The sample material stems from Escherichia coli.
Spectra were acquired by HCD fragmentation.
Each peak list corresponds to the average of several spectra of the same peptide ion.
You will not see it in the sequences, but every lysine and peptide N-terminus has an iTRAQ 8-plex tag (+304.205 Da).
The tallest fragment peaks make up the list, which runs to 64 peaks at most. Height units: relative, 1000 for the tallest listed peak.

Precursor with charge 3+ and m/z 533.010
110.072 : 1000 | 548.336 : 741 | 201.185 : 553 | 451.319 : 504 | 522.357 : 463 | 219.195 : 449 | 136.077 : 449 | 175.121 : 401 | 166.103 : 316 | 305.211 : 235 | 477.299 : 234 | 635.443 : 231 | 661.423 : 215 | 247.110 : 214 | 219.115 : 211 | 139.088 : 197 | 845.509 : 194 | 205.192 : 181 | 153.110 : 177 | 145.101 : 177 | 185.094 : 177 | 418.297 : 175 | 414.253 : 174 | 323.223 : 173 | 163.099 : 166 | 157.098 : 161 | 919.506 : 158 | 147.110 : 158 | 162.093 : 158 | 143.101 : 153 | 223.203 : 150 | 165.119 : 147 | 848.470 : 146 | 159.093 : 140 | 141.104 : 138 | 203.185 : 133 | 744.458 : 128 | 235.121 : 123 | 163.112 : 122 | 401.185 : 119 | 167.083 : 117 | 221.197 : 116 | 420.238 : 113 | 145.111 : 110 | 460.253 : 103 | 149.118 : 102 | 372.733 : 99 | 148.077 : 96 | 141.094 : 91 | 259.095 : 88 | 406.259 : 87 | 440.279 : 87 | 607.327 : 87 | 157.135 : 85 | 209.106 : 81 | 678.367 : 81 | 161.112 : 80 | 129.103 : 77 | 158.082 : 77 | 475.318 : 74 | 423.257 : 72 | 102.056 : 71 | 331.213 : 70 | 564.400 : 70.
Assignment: TAAITTVLAK [very strong]
Modified residues: only the fixed ones; Formula: C58[13C]14H129N17[15N]2O20; Calculated mass: 1596.0072 Da; Residues whose order the peaks leave open: T5-V7
Explained peaks: 451.32 y1+; 522.36 y2+; 635.44 y3+; 406.26 b1+; 477.30 b2+; 548.34 b3+; 661.42 b4+; 744.46 b5-H2O+; 845.51 b6-H2O+; 305.21 whole tag